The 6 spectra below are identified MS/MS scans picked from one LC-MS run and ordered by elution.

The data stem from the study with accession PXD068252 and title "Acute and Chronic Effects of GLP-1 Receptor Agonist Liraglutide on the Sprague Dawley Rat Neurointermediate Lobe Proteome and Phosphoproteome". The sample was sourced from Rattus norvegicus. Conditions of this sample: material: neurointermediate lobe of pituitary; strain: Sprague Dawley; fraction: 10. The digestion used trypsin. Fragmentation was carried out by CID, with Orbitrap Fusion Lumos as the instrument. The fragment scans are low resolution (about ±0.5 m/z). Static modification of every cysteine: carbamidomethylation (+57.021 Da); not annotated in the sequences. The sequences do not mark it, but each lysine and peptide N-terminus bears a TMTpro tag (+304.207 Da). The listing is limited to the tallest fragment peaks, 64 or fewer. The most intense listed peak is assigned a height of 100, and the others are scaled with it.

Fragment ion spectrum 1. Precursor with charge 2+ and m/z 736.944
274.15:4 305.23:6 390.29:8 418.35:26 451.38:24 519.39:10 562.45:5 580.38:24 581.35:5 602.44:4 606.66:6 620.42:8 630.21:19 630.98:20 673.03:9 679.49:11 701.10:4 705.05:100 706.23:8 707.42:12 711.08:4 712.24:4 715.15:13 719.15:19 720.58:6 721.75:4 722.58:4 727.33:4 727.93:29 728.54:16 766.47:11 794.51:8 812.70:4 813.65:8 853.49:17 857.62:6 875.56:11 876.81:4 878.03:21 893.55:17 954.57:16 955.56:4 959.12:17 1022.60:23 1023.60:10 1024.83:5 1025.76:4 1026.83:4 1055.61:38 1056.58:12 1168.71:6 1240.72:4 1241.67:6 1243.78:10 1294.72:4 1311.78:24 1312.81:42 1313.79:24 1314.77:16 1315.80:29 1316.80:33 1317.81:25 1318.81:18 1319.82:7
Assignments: 451.38 [y1 +K]; 580.38 [y2 +E]; 679.49 [y3 +V]; 766.47 [y4 +S]; 853.49 [y5 +S]; 954.57 [y6 +T]; 1055.61 [y7 +T]; 418.35 [b1 +L]; 519.39 [b2 +T]; 620.42 [b3 +T]; 707.42 [b4 +S]; 794.51 [b5 +S]; 893.55 [b6 +V]; 1022.60 [b7 +E]; 562.45 [y2-H2O]; 602.44 [b3-H2O]; 875.56 [b6-H2O]; 390.29 [a1]; 727.93 [precursor-H2O(2+)]; 581.35 [y2 13C]; 955.56 [y6 13C]; 1023.60 [b7 13C]; 1056.58 [y7 13C]
Match: LTTSSVEK
Probability correct: 99%
Calculated mass: 1471.8743 Da
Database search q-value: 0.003

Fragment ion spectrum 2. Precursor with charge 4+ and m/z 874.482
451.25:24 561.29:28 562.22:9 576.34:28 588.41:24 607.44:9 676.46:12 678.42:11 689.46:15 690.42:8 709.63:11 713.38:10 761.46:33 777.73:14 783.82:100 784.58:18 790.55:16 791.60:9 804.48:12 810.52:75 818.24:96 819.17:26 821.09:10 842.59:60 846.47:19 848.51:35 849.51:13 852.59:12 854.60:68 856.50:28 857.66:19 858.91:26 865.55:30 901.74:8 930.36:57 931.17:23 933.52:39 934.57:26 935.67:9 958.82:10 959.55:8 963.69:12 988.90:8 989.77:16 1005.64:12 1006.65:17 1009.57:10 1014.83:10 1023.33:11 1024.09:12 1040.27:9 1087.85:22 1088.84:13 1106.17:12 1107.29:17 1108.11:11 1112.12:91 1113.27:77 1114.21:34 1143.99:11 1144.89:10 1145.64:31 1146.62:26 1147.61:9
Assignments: 451.25 [y1 +K]; 588.41 [y2 +H]; 689.46 [y3 +T]; 790.55 [y4 +T]; 1005.64 [y6 +SQ]; 930.36 [y15(2+)]; 783.82 [y17(3+) +GK]; 854.60 [y19(3+) +PD]; 676.46 [b4]; 804.48 [b5 +Q]; 933.52 [b6 +E]; 1145.64 [b8 +PD]; 818.24 [b10(2+) +GK]; 1143.99 [b17(2+)]; 690.42 [y3 13C]; 791.60 [y4 13C]; 934.57 [b6 13C]; 1146.62 [b8 13C]
Match: ATAQQEPDGKPASSPVIMASQTTHK with an M+2 precursor
Probability correct: 98%
Calculated mass: 3491.8864 Da

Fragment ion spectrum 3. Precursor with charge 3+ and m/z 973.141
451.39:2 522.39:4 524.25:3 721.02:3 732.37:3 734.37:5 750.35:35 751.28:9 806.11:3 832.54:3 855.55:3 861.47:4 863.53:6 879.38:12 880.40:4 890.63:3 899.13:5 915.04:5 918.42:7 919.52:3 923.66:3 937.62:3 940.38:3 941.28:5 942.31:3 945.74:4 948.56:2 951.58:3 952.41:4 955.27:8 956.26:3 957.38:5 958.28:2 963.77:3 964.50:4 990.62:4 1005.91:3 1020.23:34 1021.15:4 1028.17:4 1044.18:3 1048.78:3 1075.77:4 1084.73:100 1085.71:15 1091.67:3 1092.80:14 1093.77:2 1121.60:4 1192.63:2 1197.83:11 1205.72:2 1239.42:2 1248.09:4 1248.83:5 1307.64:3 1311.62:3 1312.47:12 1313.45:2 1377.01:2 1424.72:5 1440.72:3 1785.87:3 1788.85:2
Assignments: 524.25 [y4]; 750.35 [y6 +PE]; 879.38 [y7 +E]; 1311.62 [y8 +K]; 1440.72 [y9 +E]; 721.02 [y9(2+)]; 806.11 [y11(2+) +GI]; 863.53 [y12(2+) +N(+0.98)]; 899.13 [y13(2+) +A]; 964.50 [y14(2+) +M]; 832.54 [b5]; 990.62 [b7 +SA]; 1121.60 [b8 +M]; 1192.63 [b9 +A]; 1307.64 [b10 +N(+0.98)]; 1020.23 [b14(2+)]; 1084.73 [b15(2+) +E]; 1197.83 [b17(2+) +PE]; 1248.09 [b18(2+) +T]; 1312.47 [b19(2+) +Q]; 1377.01 [b20(2+) +E]; 732.37 [y6-H2O]; 751.28 [y6 13C]; 880.40 [y7 13C]
Match: LNEGNSAMAN(+0.98)GIEKEPETQEM(+15.99)
Probability correct: 98%
Calculated mass: 2916.3978 Da
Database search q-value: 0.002

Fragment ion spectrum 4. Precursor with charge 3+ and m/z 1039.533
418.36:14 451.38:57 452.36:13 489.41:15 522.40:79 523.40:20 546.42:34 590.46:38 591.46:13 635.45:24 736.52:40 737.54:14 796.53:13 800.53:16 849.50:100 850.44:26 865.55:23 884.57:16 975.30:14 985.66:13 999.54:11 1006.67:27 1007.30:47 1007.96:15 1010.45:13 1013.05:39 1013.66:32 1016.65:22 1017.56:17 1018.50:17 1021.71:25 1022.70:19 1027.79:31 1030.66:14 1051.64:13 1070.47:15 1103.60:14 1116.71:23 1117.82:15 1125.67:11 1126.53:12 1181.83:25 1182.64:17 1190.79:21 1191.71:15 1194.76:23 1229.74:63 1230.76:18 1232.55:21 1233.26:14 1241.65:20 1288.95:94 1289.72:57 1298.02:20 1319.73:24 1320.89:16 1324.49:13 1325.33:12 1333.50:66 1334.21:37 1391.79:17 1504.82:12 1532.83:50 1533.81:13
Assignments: 451.38 [y1 +K]; 522.40 [y2 +A]; 635.45 [y3 +L]; 736.52 [y4 +T]; 865.55 [y5 +E]; 1051.64 [y7 +DA]; 1007.30 [y16(2+)]; 489.41 [b2 +AL]; 590.46 [b3 +T]; 800.53 [b5 +PL]; 1016.65 [b7 +SE]; 1103.60 [b8 +S]; 1319.73 [b10 +SE]; 1504.82 [b12 +AN]; 796.53 [b13(2+) +S]; 1126.53 [b19(2+)]; 1333.50 [b23(2+)]; 1190.79 [b20(2+) or b9]; 452.36 [y1 13C]; 523.40 [y2 13C]; 591.46 [b3 13C]; 737.54 [y4 13C]; 1017.56 [b7 13C]; 1320.89 [b10 13C]
Match: ALTPLSESSEANSESQEDAETLAK with an M+1 precursor
Probability correct: 90%
Alternative assignments: ALTPLSESSEANSESQ(+0.98)EDAETLAK 5%
Calculated mass: 3114.5701 Da
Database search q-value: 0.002

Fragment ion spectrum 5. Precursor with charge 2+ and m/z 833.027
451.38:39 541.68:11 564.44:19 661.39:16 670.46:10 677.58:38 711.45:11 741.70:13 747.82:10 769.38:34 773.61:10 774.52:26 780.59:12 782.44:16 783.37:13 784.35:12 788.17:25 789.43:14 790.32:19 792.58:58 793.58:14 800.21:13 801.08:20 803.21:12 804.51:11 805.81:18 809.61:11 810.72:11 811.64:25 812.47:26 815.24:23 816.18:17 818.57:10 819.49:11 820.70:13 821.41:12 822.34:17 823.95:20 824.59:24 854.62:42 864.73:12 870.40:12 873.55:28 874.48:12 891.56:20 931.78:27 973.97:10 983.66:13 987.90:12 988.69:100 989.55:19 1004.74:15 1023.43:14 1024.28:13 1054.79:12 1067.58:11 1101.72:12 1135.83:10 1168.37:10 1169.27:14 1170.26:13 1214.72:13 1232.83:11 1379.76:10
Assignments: 451.38 [y1 +K]; 564.44 [y2 +L]; 677.58 [y3 +L]; 792.58 [y4 +N(+0.98)]; 891.56 [y5 +V]; 1004.74 [y6 +I]; 661.39 [b3 +DQL]; 774.52 [b4 +I]; 873.55 [b5 +V]; 988.69 [b6 +N(+0.98)]; 1101.72 [b7 +L]; 1214.72 [b8 +L]; 823.95 [precursor-H2O(2+)]; 793.58 [y4 13C]; 874.48 [b5 13C]; 989.55 [b6 13C]
Match: DQLIVN(+0.98)LLK
Probability correct: 99%
Calculated mass: 1664.0370 Da
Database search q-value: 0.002

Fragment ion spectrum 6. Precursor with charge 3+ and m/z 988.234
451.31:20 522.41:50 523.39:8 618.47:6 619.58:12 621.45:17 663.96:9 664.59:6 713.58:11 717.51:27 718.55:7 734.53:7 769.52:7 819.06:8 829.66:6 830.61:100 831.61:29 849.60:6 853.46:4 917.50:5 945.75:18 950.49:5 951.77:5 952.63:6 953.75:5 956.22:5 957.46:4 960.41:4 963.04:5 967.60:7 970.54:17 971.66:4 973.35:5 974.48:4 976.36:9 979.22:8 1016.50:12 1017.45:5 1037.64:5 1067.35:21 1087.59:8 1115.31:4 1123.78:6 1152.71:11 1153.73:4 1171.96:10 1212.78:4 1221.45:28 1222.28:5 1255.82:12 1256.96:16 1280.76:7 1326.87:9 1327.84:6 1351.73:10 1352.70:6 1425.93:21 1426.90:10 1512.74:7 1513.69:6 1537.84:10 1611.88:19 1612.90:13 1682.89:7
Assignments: 451.31 [y1 +K]; 522.41 [y2 +A]; 621.45 [y3 +V]; 734.53 [y4 +L]; 849.60 [y5 +D]; 950.49 [y6 +T]; 1037.64 [y7 +S]; 1152.71 [y8 +D]; 1280.76 [y9 +Q]; 1351.73 [y10 +A]; 1537.84 [y12 +N(+0.98)A]; 769.52 [y12(2+)]; 819.06 [y13(2+) +V]; 1067.35 [y18(2+)]; 1123.78 [y19(2+) +I]; 618.47 [b3 +SLL]; 717.51 [b4 +V]; 830.61 [b5 +I]; 1255.82 [b9]; 1326.87 [b10 +A]; 663.96 [b10(2+)]; 1425.93 [b11 +V]; 713.58 [b11(2+)]; 1611.88 [b13 +N(+0.98)A]; 1682.89 [b14 +A]; 1171.96 [b20(2+)]; 1221.45 [b21(2+) +V]; 1256.96 [b22(2+) +A]; 952.63 [y16-H2O(2+)]; 523.39 [y2 13C]; 718.55 [b4 13C]; 831.61 [b5 13C]; 1153.73 [y8 13C]; 1327.84 [b10 13C]; 1352.70 [y10 13C]; 1426.90 [b11 13C]; 1612.90 [b13 13C]
Match: SLLVIPNTLAVN(+0.98)AAQDSTDLVAK
Probability correct: 90%
Calculated mass: 2961.6883 Da
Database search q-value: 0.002